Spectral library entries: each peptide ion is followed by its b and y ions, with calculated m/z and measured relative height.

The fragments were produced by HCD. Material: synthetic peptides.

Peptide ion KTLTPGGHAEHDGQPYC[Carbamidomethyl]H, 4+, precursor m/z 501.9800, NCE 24
156.077 = 168 y_1
230.150 = 32 b_2
288.615 = 386 y_4(2+)
316.107 = 55 y_2
377.196 = 32 b_11(3+)
396.722 = 63 b_8(2+)
415.539 = 138 b_12(3+)
434.546 = 174 b_13(3+)
438.669 = 49 y_7(2+)
444.282 = 42 b_4
450.848 = 43 y_11(3+)
477.232 = 1000 b_14(3+)
479.171 = 54 y_3
521.213 = 286 y_14(3+)
554.895 = 111 y_15(3+)
563.938 = 25 b_16(3+)
565.291 = 126 b_11(2+)
576.224 = 920 y_4
592.590 = 33 y_16(3+)
607.238 = 96 y_10(2+)
617.281 = 47 b_17(3+)
622.805 = 62 b_12(2+)
626.273 = 260 y_17(3+)
651.315 = 136 b_13(2+)
655.377 = 24 b_7
675.768 = 23 y_11(2+)
704.278 = 34 y_12(2+)
704.282 = 34 y_5
715.345 = 255 b_14(2+)
732.789 = 45 y_13(2+)
761.304 = 59 y_6
781.315 = 274 y_14(2+)
831.839 = 120 y_15(2+)
876.331 = 32 y_7

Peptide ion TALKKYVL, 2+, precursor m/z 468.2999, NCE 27
132.102 = 415 y_1
173.092 = 1000 b_2
231.170 = 184 y_2
286.176 = 103 b_3
325.715 = 20 y_5(2+)
353.218 = 40 b_6(2+)
382.257 = 542 y_6(2+)
402.753 = 573 b_7(2+)
414.271 = 26 b_4
417.776 = 518 y_7(2+)
522.329 = 242 y_4
542.366 = 117 b_5
650.424 = 587 y_5
705.429 = 315 b_6
763.508 = 760 y_6
804.498 = 359 b_7
834.545 = 96 y_7

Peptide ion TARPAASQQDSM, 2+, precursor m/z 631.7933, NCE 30
150.058 = 521 y_1
173.092 = 100 b_2
237.090 = 625 y_2
284.664 = 39 b_6(2+)
328.180 = 96 b_7(2+)
329.193 = 674 b_3
352.117 = 75 y_3
392.209 = 153 b_8(2+)
426.246 = 18 b_4
456.238 = 177 b_9(2+)
480.176 = 107 y_4
497.283 = 265 b_5
513.752 = 135 b_10(2+)
557.268 = 175 b_11(2+)
568.320 = 803 b_6
608.234 = 17 y_5
655.352 = 494 b_7
695.266 = 22 y_6
766.304 = 17 y_7
783.411 = 1000 b_8
911.469 = 566 b_9
934.393 = 143 y_9
1026.496 = 671 b_10
1090.495 = 74 y_10
1113.528 = 134 b_11

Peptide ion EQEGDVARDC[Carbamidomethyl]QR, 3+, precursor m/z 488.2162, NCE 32
175.119 = 43 y_1
258.108 = 26 b_2
303.178 = 12 y_2
367.672 = 60 y_5(2+)
387.151 = 2 b_3
403.190 = 282 y_6(2+)
452.725 = 597 y_7(2+)
463.208 = 106 y_3
510.238 = 159 y_8(2+)
538.749 = 887 y_9(2+)
559.199 = 4 b_5
578.235 = 47 y_4
603.270 = 1000 y_10(2+)
667.299 = 31 y_11(2+)

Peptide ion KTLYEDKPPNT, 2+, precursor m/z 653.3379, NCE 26
120.066 = 20 y_1
230.150 = 249 b_2
234.108 = 14 y_2
331.161 = 146 y_3
343.234 = 145 b_3
428.214 = 1000 y_4
482.225 = 37 y_8(2+)
506.297 = 129 b_4
536.787 = 55 b_9(2+)
538.767 = 17 y_9(2+)
556.309 = 157 y_5
589.290 = 38 y_10(2+)
593.809 = 322 b_10(2+)
635.340 = 155 b_5
671.336 = 224 y_6
750.367 = 180 b_6
800.378 = 287 y_7
878.462 = 237 b_7
963.442 = 366 y_8
975.515 = 54 b_8
1076.526 = 319 y_9
1177.573 = 271 y_10